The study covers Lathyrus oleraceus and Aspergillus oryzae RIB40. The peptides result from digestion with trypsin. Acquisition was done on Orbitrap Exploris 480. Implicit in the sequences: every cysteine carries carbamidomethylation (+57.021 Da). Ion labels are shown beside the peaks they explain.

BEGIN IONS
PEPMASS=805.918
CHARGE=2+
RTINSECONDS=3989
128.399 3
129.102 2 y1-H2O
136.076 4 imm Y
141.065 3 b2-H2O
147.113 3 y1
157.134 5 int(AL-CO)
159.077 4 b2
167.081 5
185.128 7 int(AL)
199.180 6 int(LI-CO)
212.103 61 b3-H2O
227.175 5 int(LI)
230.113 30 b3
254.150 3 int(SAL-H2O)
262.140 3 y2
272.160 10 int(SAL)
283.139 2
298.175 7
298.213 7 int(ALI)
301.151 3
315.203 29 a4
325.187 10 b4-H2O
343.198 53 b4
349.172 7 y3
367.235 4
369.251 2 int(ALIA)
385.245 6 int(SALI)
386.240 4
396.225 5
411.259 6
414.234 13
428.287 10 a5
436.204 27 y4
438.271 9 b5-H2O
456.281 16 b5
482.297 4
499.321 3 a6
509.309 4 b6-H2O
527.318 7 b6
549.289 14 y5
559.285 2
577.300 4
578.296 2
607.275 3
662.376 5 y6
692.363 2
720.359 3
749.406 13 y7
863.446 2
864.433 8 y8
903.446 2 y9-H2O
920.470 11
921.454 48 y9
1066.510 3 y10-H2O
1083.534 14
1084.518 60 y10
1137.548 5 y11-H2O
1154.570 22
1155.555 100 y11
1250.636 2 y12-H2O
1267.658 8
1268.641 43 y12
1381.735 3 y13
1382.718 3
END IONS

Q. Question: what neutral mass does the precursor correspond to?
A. 1609.821 Da, the result of (m/z minus 1.00728) times 2.

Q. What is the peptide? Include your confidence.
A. ASALIAYGN[Deamidated]SLISSDK
ID confidence: 0.98

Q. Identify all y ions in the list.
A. y1, y2, y3, y4, y5, y6, y7, y8, y9, y10, y11, y12 and y13.

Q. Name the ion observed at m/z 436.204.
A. Ion y4 is the peak at m/z 436.204: the last 4 residues (SSDK), charge 1+.